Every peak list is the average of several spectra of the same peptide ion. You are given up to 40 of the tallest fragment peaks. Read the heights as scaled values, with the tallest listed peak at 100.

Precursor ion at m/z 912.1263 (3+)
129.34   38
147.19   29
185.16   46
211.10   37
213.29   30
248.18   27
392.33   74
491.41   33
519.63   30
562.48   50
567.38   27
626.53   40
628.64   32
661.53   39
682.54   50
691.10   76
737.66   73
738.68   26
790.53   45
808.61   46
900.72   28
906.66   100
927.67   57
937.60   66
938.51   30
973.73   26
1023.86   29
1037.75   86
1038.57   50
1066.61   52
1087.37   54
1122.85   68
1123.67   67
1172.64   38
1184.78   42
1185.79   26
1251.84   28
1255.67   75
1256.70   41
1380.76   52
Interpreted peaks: 147.19 -> y1 +K | 248.18 -> y2 +T | 392.33 -> y4 +GS | 491.41 -> y5 +V | 562.48 -> y6 +A | 661.53 -> y7 +V | 790.53 -> y8 +E | 927.67 -> y9 +H | 1184.78 -> y11 +EQ | 1255.67 -> y12 +A | 628.64 -> y12++ | 567.38 -> b5 | 737.66 -> b7 +AV | 808.61 -> b8 +A | 937.60 -> b9 +E | 1066.61 -> b10 +E | 1251.84 -> b12 +GQ | 626.53 -> b12++ | 1380.76 -> b13 +E | 691.10 -> b13++ | 1037.75 -> b19++ | 1087.37 -> b20++ +V | 1122.85 -> b21++ +A | 519.63 -> y10-H2O++ | 738.68 -> b7 isotope | 938.51 -> b9 isotope | 1185.79 -> y11 isotope | 1256.70 -> y12 isotope
Suggested sequence: ARPLEAVAEEGQEVAEQHEVAVGSTK, 99%
Modified residues: none | Chemical formula: C115H188N34O43 | Bonds covered: 17 of 25

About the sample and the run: Material from Zea mays was analysed. Ions fragmented via HCD. Fragments were measured at unit resolution, so match them within 0.5 m/z.